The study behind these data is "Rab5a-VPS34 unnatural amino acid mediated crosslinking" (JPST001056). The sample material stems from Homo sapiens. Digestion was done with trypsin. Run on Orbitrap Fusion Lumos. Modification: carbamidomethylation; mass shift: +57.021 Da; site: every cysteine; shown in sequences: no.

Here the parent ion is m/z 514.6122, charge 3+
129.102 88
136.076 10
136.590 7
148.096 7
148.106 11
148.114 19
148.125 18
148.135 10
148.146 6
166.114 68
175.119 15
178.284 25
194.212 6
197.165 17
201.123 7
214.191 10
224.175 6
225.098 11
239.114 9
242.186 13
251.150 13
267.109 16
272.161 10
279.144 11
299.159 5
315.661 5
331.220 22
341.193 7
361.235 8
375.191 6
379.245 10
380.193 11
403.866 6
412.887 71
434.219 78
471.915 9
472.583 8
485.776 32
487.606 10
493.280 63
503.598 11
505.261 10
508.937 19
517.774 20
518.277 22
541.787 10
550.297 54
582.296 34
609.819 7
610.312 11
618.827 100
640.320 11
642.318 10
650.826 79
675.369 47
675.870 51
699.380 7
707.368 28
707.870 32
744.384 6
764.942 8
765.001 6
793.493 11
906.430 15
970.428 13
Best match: KLHELTVM(ox)QDRR (firm)
Precursor error: +0.2 ppm
Bond coverage: 6 of 11
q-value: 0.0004
Protein match: Kinesin-1 heavy chain (KIF5B, P33176)
Species: Homo sapiens
Neutral mass: 1540.815 Da
Stretches of unproven order: L5-D10
Fragment matches: 166.114 -> y2++, 175.119 -> y1+, 214.191 -> a2+, 224.175 -> b2-H2O+, 242.186 -> b2+, 279.144 -> y4-NH3++, 331.220 -> y2+, 361.235 -> b3-H2O+, 379.245 -> b3+, 380.193 -> int LHE, 434.219 -> y10+++, 471.915 -> y11+++, 485.776 -> y8-CH4SO++, 493.280 -> parent-CH4SO+++, 508.937 -> parent-NH3+++, 517.774 -> y8++, 518.277 -> y8++ isotope, 550.297 -> y9-CH4SO++, 582.296 -> y9++, 618.827 -> y10-CH4SO++, 642.318 -> y10-NH3++, 650.826 -> y10++, 675.369 -> y11-CH4SO++, 675.870 -> y11-CH4SO++ isotope, 707.368 -> y11++, 707.870 -> y11++ isotope